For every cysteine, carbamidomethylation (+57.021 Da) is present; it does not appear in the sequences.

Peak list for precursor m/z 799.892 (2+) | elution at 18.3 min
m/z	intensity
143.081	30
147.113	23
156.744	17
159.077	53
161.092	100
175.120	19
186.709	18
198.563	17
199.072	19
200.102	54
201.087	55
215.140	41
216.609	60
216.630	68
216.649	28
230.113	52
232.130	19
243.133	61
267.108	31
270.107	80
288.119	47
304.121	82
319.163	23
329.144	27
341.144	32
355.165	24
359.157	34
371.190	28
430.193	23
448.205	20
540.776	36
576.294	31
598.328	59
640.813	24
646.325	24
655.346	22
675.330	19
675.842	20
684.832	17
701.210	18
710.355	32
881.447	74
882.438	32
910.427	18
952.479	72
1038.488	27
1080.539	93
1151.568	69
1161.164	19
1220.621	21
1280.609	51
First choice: LEQARGPEAQAESAAA 0.99
Mods: none | Molecular formula: C65H107N21O26 | Monoisotopic mass: 1597.7696 Da | Matched intensity: 66% | Backbone bonds with an ion: 11 of 15 | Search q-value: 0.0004 | Protein: Pro-opiomelanocortin (POMC, P01190) | Position in protein: 179-194 | Measured neutral mass: 1597.769 Da | Termini: one end was not made by the enzyme
Annotated peaks: y2 = 161.092 | y3 = 232.130 | y4 = 319.163 | y5 = 448.205 | b2 = 243.133 | b3 = 371.190 | b5 = 598.328 | b6 = 655.346 | b8 = 881.447 | b9 = 952.479 | b10 = 1080.539 | b10++ = 540.776 | b11 = 1151.568 | b11++ = 576.294 | b12 = 1280.609 | b12++ = 640.813 | y2-H2O = 143.081 | y5-H2O = 430.193 | b13-H2O++ = 675.330 | a2 = 215.140 | int SA = 159.077 | int QA = 200.102 | int EA = 201.087 | int SAA = 230.113 | int AES-H2O = 270.107 | int AES = 288.119 | int EQA = 329.144 | int AESA = 359.157

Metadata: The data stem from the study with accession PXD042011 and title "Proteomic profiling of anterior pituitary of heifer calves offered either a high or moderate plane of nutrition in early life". The sample was obtained from Bos taurus. Sample conditions: material: anterior pituitary; treatment: high plane of nutrition; time: 21 weeks of age. The proteins had been digested by trypsin. Instrument: Q Exactive HF (fragmentation by HCD).